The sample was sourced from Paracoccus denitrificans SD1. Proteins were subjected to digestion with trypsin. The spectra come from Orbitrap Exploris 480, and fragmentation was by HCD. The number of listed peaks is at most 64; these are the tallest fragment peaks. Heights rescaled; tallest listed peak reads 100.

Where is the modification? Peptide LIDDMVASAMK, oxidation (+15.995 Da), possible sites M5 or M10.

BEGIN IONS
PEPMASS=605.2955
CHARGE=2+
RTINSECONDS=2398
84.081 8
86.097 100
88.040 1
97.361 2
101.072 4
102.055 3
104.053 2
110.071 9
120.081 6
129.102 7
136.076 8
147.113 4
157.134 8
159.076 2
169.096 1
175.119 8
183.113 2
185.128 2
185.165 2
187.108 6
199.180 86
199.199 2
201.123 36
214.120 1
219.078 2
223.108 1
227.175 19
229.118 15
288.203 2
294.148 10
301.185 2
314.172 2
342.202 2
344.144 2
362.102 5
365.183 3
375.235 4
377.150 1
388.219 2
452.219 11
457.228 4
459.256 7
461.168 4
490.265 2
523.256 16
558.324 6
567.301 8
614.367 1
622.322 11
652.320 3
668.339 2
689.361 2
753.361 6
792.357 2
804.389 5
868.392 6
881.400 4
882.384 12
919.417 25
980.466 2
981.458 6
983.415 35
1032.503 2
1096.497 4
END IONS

Localized to M10: LIDDMVASAM[+15.9949]K. The observation of y4 at 452.219, y5 at 523.256 and y6 at 622.322 is consistent with M10 and inconsistent with M5.

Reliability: 99%
Peak annotations: [(84.081, "imm K-NH3"), (86.097, "imm L/I"), (88.040, "imm D"), (104.053, "imm M"), (129.102, "y1-H2O"), (147.113, "y1"), (159.076, "int(AS)"), (199.180, "a2"), (201.123, "int(ID-CO)"), (219.078, "int(AM[+15.9949])"), (227.175, "b2"), (229.118, "int(ID)"), (294.148, "y2"), (301.185, "y3-CH4SO"), (342.202, "b3"), (344.144, "int(IDD)"), (362.102, "int(DDM)"), (365.183, "y3"), (377.150, "int(ASAM[+15.9949])"), (388.219, "y4-CH4SO"), (452.219, "y4"), (457.228, "b4"), (459.256, "y5-CH4SO"), (461.168, "int(DDMV)"), (523.256, "y5"), (558.324, "y6-CH4SO"), (622.322, "y6"), (689.361, "y7-CH4SO"), (753.361, "y7"), (804.389, "y8-CH4SO"), (868.392, "y8"), (919.417, "y9-CH4SO"), (983.415, "y9"), (1032.503, "y10-CH4SO"), (1096.497, "y10")]